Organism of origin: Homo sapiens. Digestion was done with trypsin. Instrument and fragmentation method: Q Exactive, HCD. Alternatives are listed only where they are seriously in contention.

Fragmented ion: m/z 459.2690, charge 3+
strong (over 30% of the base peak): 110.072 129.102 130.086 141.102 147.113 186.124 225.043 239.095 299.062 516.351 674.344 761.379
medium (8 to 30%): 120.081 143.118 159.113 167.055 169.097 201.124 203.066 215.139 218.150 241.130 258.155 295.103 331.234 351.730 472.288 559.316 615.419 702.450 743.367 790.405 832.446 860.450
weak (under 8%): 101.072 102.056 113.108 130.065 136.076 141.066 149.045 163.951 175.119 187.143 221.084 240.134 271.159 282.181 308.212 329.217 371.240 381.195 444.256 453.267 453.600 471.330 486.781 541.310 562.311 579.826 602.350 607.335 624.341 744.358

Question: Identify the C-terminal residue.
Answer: K, lysine.

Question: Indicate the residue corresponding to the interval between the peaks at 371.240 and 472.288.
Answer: Peak-to-peak difference 101.048; matches threonine (T), residue mass 101.048.

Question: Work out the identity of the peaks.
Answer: 147.113 y1 | 218.150 y2 | 331.234 y3 | 516.351 y4 | 615.419 y5 | 308.212 y5 2+ | 702.450 y6 | 351.730 y6 2+ | 258.155 b2 | 371.240 b3 | 186.124 b3 2+ | 472.288 b4 | 559.316 b5 | 674.344 b6 | 761.379 b7 | 381.195 b7 2+ | 860.450 b8 | 579.826 b10 2+ | 129.102 y1-H2O | 130.086 y1-NH3 | 201.124 y2-NH3 | 241.130 b2-NH3 | 541.310 b5-H2O | 271.159 b5-H2O 2+ | 743.367 b7-H2O | 744.358 b7-NH3 | 453.267 prec-H2O 3+ | 187.143 int. LT-CO | 203.066 int. SD | 215.139 int. LT | 453.600 prec-H2O 3+ isotope

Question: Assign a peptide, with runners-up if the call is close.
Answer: TRLTSDSVK[+57.0215]LAK [highly likely]

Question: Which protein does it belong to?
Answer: Pyruvate carboxylase, mitochondrial (PC, P11498), residues 289 to 300.

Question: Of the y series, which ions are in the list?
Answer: y1, y2, y3, y4, y5 and y6.

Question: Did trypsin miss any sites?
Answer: 1: after R2.